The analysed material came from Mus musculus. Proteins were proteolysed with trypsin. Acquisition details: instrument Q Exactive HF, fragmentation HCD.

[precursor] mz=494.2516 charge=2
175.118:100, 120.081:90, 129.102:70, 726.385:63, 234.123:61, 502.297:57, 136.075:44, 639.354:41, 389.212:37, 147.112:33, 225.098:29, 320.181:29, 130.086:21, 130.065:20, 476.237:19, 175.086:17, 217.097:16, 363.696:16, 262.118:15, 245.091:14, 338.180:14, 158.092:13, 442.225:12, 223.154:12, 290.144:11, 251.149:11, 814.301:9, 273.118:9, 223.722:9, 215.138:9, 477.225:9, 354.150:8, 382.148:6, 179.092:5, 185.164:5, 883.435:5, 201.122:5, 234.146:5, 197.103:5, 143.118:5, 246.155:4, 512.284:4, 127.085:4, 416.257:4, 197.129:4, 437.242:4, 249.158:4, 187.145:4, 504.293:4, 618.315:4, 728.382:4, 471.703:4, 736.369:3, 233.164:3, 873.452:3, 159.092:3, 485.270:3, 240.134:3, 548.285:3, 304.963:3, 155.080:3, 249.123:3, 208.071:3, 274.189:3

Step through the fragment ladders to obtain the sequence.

The precursor ion at m/z 494.2516 carries charge 2+, so its neutral mass is 986.489 Da.

y-ion ladder, read starting at the C-terminus, from H2O plus a proton (19.018):
y1 175.118: +156.100 = R
y2 290.144: +115.026 = D
y3 389.212: +99.068 = V
y4 502.297: +113.085 = L/I
y5 639.354: +137.057 = H
y6 726.385: +87.031 = S
y7 873.452: +147.067 = F
Interval from the last y ion to the full peptide (MH+): 114.04 = N

Peptide: NFSHLVDR | calculated mass: 986.493 Da. Note that the steps do not separate L from I.

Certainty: high
Peaks accounted for:
ion	m/z
y1+ +R	175.12
y2+ +D	290.14
y3+ +V	389.21
y4+ +L	502.30
y5+ +H	639.35
y5++	320.18
y6+ +S	726.39
y6++	363.70
y7+ +F	873.45
b2+ +NF	262.12
y1-NH3+	158.09
y2-NH3+	273.12
y4-NH3+	485.27
b2-NH3+	245.09
a2+	234.12
int. SH-CO	197.10
int. HL-CO	223.15
int. SH	225.10
int. HL	251.15
int. SHL	338.18
imm. F	120.08